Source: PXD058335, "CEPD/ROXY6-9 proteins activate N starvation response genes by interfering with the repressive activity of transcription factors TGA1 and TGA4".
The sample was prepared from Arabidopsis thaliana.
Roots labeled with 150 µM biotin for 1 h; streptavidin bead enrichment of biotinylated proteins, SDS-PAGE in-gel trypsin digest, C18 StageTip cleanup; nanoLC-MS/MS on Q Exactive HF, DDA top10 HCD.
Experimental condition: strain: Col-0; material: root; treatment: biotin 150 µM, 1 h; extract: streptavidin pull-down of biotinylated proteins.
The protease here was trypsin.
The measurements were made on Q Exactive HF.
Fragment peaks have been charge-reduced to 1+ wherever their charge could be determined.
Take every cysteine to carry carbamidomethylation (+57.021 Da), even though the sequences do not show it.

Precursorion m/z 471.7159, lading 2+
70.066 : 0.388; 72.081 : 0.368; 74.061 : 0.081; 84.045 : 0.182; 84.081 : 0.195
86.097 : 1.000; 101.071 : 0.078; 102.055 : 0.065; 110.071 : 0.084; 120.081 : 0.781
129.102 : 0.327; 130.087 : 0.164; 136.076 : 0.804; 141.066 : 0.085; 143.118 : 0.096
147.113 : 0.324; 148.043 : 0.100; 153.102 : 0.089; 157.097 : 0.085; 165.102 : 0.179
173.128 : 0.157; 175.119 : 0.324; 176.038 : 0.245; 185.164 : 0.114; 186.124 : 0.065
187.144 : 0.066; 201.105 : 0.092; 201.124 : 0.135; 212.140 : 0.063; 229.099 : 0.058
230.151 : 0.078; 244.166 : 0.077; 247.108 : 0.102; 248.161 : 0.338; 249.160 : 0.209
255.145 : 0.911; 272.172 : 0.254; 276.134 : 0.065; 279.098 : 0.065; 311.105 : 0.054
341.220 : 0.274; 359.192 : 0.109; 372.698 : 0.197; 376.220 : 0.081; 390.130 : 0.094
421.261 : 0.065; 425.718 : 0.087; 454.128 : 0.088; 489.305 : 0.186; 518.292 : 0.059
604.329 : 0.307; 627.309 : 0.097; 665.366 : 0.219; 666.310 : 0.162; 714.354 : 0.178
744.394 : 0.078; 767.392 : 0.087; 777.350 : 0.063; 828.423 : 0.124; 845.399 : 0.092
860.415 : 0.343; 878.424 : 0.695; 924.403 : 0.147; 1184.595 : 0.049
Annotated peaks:
ion	m/z
Imm-T	74.06
Imm-Q-NH3	84.05
Imm-K-NH3	84.08
Imm-L/I	86.10
Imm-Q	101.07
y1-H2O	129.10
y1-NH3	130.09
Imm-Y	136.08
y1	147.11
a1	148.04
b1	176.04
y2-H2O	230.15
y2	248.16
a2	311.11
y3-NH3	359.19
y3	376.22
b3-CH4SO	390.13
b3	454.13
y4	489.31
y5	604.33
y6	767.39
Call: [Formyl]-M[Oxidation]YDIQTK
Assignment confidence: 0.90
Also possible: none
Modifications: formylation on the N-terminus and oxidation on M1
Calculated monoisotopic mass: 941.4164 Da
Intensity explained: 38%
Bond coverage: 6 of 6
Neutral mass: 941.417 Da